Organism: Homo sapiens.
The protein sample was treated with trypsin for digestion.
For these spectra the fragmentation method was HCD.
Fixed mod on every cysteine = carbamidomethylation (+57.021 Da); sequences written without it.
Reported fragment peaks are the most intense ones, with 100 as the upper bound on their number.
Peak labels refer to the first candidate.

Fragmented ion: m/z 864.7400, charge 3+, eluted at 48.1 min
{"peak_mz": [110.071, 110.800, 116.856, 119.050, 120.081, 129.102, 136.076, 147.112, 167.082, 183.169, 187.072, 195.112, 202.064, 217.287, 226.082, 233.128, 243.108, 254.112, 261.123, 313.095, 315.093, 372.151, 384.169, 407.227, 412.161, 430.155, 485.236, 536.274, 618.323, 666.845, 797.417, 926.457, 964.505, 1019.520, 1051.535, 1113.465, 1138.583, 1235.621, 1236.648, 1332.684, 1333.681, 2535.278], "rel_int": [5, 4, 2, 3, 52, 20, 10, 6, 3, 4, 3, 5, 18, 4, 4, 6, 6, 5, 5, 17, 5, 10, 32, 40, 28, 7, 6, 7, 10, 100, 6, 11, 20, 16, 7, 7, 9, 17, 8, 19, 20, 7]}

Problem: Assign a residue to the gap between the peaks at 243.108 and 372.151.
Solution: The residue matching the gap of 129.043 is glutamate (E), residue mass 129.043.

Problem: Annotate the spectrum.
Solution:
147.11	y(1) +K
407.23	y(3) +PY
536.27	y(4) +E
964.51	y(8)
1051.54	y(9) +S
1138.58	y(10) +S
1235.62	y(11) +P
618.32	y(11)++
1332.68	y(12) +P
666.85	y(12)++
926.46	y(17)++
243.11	b(2) +NQ
372.15	b(3) +E
485.24	b(4) +I
1113.47	b(10)
129.10	y(1)-H2O
226.08	b(2)-NH3
187.07	int GE
195.11	int PP
233.13	int PY-CO
261.12	int PY
430.16	int QGED
120.08	imm. F
136.08	imm. Y
1333.68	y(12) 13C

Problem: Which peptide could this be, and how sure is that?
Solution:
1. NQEIQQGEDAFPPSSPLFAEPYK [90%]

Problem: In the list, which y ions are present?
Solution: y1, y3, y4, y8, y9, y10, y11, y12 and y17.

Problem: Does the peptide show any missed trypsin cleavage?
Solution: Missed cleavages: none.